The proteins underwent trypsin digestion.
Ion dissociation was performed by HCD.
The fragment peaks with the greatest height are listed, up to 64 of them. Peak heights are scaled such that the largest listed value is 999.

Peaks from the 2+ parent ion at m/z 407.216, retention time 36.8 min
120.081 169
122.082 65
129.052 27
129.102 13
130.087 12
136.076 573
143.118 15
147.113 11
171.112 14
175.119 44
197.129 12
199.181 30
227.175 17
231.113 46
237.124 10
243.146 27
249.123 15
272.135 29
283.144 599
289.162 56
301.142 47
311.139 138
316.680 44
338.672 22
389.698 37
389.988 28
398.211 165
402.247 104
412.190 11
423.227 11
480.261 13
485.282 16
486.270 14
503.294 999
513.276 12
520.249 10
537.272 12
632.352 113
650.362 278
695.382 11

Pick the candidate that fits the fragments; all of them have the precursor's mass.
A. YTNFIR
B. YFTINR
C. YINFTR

B
Matched fragment ions of the b and y series: 2 for A, 7 for B and 4 for C.

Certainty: 99%
Fragment ions: F immonium = 120.08 | Y immonium = 136.08 | y1 = 175.12 | FT-H2O internal = 231.11 | y4-H2O²⁺ = 243.15 | FT internal = 249.12 | y2-NH3 = 272.14 | a2 = 283.14 | y2 = 289.16 | b2 = 311.14 | y5-H2O²⁺ = 316.68 | p-H2O²⁺ = 398.21 | y3 = 402.25 | b3 = 412.19 | y4-H2O = 485.28 | y4-NH3 = 486.27 | y4 = 503.29 | y5-H2O = 632.35 | y5 = 650.36